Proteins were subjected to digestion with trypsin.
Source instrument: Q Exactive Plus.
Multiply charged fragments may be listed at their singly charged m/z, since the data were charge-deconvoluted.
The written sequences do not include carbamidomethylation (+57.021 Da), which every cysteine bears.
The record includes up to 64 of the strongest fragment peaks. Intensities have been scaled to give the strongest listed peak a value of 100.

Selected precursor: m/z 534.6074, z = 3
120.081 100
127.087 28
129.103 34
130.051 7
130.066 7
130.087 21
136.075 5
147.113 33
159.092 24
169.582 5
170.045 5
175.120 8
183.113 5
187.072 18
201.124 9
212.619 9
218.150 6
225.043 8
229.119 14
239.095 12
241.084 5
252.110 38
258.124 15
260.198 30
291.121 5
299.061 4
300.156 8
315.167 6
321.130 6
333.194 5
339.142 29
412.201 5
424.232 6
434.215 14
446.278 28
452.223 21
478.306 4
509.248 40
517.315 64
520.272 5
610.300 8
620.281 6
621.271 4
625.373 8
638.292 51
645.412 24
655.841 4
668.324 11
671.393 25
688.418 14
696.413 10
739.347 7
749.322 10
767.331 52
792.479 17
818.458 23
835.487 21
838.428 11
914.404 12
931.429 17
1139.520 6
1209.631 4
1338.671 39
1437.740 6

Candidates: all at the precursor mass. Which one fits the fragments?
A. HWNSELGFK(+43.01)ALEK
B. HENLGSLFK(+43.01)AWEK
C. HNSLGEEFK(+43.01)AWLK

Choose C, HNSLGEEFK(+43.01)AWLK.

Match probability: 0.90
Peak labels:
| m/z | ion |
|---|---|
| 147.113 | y1 +K |
| 260.198 | y2 +L |
| 446.278 | y3 +W |
| 517.315 | y4 +A |
| 688.418 | y5 +K(+43.01) |
| 835.487 | y6 +F |
| 252.110 | b2 +HN |
| 339.142 | b3 +S |
| 452.223 | b4 +L |
| 509.248 | b5 +G |
| 638.292 | b6 +E |
| 767.331 | b7 +E |
| 914.404 | b8 +F |
| 129.103 | y1-H2O |
| 130.087 | y1-NH3 |
| 671.393 | y5-NH3 |
| 818.458 | y6-NH3 |
| 321.130 | b3-H2O |
| 434.215 | b4-H2O |
| 620.281 | b6-H2O |
| 621.271 | b6-NH3 |
| 749.322 | b7-H2O |
| 1139.520 | b10-NH3 |
| 424.232 | a4 |
| 610.300 | a6 |
| 183.113 | int SL-H2O |
| 187.072 | int GE |
| 201.124 | int SL |
| 258.124 | int AW |
| 300.156 | int LGE |
| 315.167 | int NSL |
| 120.081 | immonium F |
| 159.092 | immonium W |